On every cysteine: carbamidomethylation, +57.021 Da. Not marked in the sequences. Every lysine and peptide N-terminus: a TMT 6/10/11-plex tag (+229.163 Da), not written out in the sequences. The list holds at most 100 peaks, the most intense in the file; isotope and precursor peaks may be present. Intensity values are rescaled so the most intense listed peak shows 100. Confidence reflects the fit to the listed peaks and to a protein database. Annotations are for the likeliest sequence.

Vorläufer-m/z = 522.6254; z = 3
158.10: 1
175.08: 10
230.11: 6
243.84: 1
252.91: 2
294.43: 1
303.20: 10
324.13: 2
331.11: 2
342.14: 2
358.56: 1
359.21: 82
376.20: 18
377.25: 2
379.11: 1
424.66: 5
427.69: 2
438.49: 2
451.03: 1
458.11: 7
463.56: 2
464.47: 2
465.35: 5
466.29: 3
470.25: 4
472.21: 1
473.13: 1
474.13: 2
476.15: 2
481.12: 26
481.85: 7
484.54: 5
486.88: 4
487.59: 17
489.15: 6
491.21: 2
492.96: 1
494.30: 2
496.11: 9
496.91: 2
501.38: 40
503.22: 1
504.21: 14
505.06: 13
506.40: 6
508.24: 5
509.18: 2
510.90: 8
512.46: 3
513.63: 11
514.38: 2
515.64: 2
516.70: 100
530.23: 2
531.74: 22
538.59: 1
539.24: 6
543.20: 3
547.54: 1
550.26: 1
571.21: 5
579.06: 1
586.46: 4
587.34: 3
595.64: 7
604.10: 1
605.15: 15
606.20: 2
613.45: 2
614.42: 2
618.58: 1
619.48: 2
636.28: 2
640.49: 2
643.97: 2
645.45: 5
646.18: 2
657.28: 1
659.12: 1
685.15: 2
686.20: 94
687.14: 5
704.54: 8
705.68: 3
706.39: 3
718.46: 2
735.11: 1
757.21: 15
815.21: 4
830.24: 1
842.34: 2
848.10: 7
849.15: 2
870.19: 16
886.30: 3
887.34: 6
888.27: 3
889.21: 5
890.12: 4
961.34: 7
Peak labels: y1 376.20 | y2 504.21 | y3 605.15 | y3²⁺ 303.20 | y6²⁺ 496.11 | b5²⁺ 424.66 | b6 961.34 | b6²⁺ 481.12 | b7²⁺ 531.74 | b1 or b4-H2O²⁺ 359.21 | y6-H2O²⁺ or y6-NH3²⁺ 487.59 | precursor-H2O³⁺ 516.70 | y1 iso1 377.25 | y3 iso1 606.20
Candidates, best first:
#1 ETDCLLTQK [confident, 99%]
Modified residues: only the fixed ones
Chemical formula: C61[13C]8H118N14[15N]2O22S
Calculated mass: 1564.8536 Da
Precursor error: +0.5 ppm
Explained intensity: 43%
Protein match: Poly(A) polymerase alpha (Papola, Q61183)
Species: Mus musculus
Order not shown by the fragments: E1-D3, C4-L5

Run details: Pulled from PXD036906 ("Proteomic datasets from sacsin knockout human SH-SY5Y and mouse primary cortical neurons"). The sample was sourced from Mus musculus. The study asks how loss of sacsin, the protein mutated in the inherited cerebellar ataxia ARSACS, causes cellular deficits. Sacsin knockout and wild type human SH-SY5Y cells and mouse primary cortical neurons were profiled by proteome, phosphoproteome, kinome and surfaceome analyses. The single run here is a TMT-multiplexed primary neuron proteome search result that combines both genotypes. The digest was prepared with trypsin. How were the ions fragmented? By CID. Low-resolution MS/MS; allow 0.5 m/z on fragment masses.